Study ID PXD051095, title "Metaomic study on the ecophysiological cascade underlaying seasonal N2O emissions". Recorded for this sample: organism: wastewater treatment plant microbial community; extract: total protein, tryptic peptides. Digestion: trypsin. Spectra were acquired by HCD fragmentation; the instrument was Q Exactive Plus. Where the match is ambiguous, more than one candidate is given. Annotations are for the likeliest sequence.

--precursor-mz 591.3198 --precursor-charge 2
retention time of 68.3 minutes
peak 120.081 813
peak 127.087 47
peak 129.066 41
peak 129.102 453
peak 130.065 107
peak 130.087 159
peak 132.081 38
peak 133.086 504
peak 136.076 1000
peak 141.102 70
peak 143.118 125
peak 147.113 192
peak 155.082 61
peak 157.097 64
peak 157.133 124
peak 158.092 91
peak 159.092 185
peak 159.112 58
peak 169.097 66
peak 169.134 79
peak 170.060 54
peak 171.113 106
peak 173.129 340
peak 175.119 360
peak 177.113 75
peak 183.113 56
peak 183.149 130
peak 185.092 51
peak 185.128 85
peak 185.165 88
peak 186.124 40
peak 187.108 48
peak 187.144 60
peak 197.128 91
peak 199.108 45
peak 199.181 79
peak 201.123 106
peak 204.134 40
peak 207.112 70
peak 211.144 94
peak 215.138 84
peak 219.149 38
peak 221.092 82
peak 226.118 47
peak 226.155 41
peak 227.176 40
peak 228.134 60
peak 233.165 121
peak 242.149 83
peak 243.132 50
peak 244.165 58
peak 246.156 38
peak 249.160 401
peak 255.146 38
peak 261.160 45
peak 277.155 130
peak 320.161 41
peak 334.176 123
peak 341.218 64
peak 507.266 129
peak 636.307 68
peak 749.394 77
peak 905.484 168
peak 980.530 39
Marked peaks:
y1 +R: 175.12
y4 +GQF: 507.27
y5 +E: 636.31
y6 +L: 749.39
y8 +GV: 905.48
b2 +IY: 277.16
b3 +G: 334.18
y1-NH3: 158.09
a2: 249.16
int(GV-CO): 129.10
int(GV): 157.10
int(LE-CO): 215.14
int(YG): 221.09
int(LE): 243.13
int(YGV): 320.16
immonium F: 120.08
immonium Y: 136.08
Best match: IYGVLEGQFR, probability 0.99
Modifications: none; Theoretical neutral mass: 1180.6241 Da; Intensity explained: 49%; Backbone bonds with an ion: 6 of 9; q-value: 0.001; Protein match: Small ribosomal subunit protein uS4 (rpsD, A0ABX1TYX7); Observed mass: 1180.625 Da